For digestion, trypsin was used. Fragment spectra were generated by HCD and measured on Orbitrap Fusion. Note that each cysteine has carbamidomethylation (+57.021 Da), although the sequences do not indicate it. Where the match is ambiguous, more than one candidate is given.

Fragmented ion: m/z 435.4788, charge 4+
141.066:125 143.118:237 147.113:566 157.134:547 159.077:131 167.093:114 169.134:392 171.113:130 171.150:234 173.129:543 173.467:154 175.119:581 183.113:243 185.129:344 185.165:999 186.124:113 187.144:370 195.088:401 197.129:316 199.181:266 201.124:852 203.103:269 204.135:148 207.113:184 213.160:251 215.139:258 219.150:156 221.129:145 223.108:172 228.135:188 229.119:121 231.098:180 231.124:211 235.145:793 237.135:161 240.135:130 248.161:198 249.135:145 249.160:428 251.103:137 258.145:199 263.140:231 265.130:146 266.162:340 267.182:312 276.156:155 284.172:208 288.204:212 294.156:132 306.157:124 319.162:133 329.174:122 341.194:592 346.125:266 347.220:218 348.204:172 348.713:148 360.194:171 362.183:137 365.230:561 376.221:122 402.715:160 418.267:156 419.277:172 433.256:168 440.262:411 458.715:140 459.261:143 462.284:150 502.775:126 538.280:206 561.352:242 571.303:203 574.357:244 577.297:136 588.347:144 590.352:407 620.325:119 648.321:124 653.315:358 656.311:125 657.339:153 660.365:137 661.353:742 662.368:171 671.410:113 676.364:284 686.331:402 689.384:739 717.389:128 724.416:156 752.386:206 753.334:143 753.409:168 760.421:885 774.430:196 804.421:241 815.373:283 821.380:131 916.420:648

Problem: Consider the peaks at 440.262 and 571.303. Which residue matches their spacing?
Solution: A gap of 131.041 fits methionine (M), residue mass 131.040.

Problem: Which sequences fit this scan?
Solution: KHVPVYVTEDMVGHK, 99%

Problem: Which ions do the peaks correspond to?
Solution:
y1 147.113
b2-NH3 249.135
b2 266.162
y2 284.172
internal VGH 294.156
y3 341.194
internal TED 346.125
b3-H2O 347.220
b3-NH3 348.204
internal PVY 360.194
b3 365.230
internal HVPV 433.256
y4 440.262
y8++ 458.715
internal VPVY 459.261
b4 462.284
b5 561.352
y5 571.303
y6 686.331
b6 724.416
y7 815.373
y8 916.420

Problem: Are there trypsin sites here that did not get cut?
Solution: 1; cleavage was missed after K1.

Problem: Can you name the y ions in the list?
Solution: y1, y2, y3, y4, y5, y6, y7 and y8.

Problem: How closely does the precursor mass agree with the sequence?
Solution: m/z calculated: 435.4791. Resulting error: -0.6 ppm.

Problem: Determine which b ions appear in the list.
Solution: b2, b3, b4, b5 and b6.